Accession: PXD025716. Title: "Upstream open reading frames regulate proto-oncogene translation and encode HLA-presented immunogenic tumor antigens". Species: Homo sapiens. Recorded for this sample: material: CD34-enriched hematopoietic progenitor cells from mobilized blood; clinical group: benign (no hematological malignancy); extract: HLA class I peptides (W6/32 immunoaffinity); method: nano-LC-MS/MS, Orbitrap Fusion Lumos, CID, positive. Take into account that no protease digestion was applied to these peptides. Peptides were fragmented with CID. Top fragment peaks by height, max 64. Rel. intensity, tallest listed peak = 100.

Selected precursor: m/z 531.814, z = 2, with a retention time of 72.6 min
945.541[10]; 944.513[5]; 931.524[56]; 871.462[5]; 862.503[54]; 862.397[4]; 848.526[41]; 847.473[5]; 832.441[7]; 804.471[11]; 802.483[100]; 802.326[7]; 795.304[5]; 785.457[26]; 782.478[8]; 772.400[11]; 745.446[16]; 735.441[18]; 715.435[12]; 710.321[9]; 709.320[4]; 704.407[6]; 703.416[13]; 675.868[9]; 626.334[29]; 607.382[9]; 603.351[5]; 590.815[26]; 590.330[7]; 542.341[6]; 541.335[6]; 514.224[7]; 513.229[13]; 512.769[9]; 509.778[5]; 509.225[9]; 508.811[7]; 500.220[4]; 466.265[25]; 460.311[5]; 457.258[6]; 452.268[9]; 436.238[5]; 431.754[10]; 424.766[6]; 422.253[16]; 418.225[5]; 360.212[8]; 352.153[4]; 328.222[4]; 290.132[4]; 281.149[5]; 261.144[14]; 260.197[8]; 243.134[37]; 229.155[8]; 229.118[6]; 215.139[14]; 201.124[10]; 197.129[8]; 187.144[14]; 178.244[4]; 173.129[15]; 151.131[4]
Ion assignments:
  261.144 y2
  360.212 y3
  715.435 y6
  862.503 y7
  431.754 y7(2+)
  201.124 b2
  590.330 b5
  703.416 b6
  802.483 b7
  931.524 b8
  466.265 b8(2+)
  243.134 y2-H2O
  785.457 b7-NH3
  457.258 b8-H2O(2+)
  173.129 a2
  229.118 internal VE
Peptide candidates: {"SLFNKLVEL": "firm, 99%"}
Calculated monoisotopic mass: 1061.6121 Da
Backbone bonds with an ion: 6 of 8
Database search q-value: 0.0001
From protein: Selenocysteine insertion sequence-binding protein 2-like (SECISBP2L, Q93073)
Residues: 802-810
Stretches of unproven order: S1-L2, N4-K5
Looks chimeric with: TLIQFTVKL [z=2] - b2 215.139, y2 260.197, b3 328.222, y4 460.311, b5 603.351, y5 607.382, y6 735.441, y7 848.526